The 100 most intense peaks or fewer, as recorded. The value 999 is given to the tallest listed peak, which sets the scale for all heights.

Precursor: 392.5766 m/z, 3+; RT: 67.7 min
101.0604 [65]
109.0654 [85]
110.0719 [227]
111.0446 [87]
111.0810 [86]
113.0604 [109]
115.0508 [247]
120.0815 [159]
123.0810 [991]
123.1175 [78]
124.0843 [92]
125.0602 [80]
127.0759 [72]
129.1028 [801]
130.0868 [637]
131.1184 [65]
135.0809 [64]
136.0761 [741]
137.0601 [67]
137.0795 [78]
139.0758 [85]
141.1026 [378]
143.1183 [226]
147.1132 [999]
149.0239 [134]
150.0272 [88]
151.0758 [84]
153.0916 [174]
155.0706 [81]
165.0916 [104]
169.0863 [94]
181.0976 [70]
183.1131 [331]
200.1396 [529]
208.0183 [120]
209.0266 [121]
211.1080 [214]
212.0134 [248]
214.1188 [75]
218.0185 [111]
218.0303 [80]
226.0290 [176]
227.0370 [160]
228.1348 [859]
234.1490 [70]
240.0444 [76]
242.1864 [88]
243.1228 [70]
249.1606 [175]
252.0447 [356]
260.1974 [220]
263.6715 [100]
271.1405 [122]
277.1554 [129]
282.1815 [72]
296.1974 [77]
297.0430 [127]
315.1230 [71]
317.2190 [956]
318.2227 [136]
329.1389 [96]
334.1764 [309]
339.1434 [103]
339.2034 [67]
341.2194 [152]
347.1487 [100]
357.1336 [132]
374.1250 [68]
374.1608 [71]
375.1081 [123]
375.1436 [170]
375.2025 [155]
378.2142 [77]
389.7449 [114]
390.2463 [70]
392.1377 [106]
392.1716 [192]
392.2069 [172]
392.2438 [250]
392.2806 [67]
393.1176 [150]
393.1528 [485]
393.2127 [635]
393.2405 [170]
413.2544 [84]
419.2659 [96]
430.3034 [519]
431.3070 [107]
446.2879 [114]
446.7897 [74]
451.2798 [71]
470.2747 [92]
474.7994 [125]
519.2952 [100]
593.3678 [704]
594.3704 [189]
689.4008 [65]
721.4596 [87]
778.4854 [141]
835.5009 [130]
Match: INLK[GG]YLGLK, 99%
Elemental formula: C55H94N14O14 | Calculated monoisotopic mass: 1174.7074 Da | Error: +0.5 ppm | Matched intensity: 44% | Taxon: Homo sapiens | Observed mass: 1174.708 Da
Assignments: 147.1132: y1+, 260.1974: y2+, 317.2190: y3+, 430.3034: y4+, 593.3678: y5+, 835.5009: y6+, 474.7994: y7++, 228.1348: b2+, 341.2194: b3+, 129.1028: y1-H2O+, 130.0868: y1-NH3+, 242.1864: y2-H2O+, 211.1080: b2-NH3+, 200.1396: a2+, 334.1764: internal YLG, 470.2747: internal NLK[GG], 519.2952: internal LK[GG]Y, 136.0761: Y immonium, 137.0795: Y immonium 13C, 318.2227: y3+ 13C, 431.3070: y4+ 13C, 594.3704: y5+ 13C

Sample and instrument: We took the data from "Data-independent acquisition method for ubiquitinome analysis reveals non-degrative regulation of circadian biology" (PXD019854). Sample origin: Homo sapiens. Recorded for this sample: strain: U2OS; material: cells; treatment: MG132 (proteasome inhibitor); dose: 10 µM; time: 4 h; medium: DMEM with 10% fetal bovine serum; extract: diGly (K-ε-GG) antibody enrichment; fraction: pool P2. The enzyme used for digestion was trypsin. Fragmentation by HCD; spectra measured on Q Exactive.